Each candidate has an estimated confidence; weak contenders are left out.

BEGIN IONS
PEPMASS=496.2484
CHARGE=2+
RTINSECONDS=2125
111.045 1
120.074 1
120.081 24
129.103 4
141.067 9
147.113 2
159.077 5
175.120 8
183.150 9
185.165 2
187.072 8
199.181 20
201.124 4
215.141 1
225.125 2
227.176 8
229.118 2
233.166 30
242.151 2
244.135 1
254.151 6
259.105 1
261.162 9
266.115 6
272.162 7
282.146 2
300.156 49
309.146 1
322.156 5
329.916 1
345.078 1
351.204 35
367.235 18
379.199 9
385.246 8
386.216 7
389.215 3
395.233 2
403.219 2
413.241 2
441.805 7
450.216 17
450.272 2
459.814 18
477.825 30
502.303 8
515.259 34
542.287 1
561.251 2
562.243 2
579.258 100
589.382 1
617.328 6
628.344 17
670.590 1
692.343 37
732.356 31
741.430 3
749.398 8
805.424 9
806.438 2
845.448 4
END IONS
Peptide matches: {"ADLIEQM[Oxidation]R": "99%"}
Modifications: oxidation on M7; Molecular formula: C40H70N12O15S; Monoisotopic mass: 990.4804 Da; Precursor error: +1.8 ppm; Explained intensity: 49%; Precursor neutral mass: 990.482 Da
Interpreted peaks:
- 175.120: y1
- 322.156: y2
- 450.216: y3
- 579.258: y4
- 692.343: y5
- 805.424: y6
- 403.219: y6++
- 187.072: b2
- 300.156: b3
- 413.241: b4
- 542.287: b5
- 386.216: y3-CH4SO
- 515.259: y4-CH4SO
- 561.251: y4-H2O
- 628.344: y5-CH4SO
- 741.430: y6-CH4SO
- 282.146: b3-H2O
- 395.233: b4-H2O
- 159.077: a2
- 272.162: a3
- 385.246: a4

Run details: The sample was prepared from Homo sapiens. Peptides were produced with trypsin as the protease. Frag. method: HCD.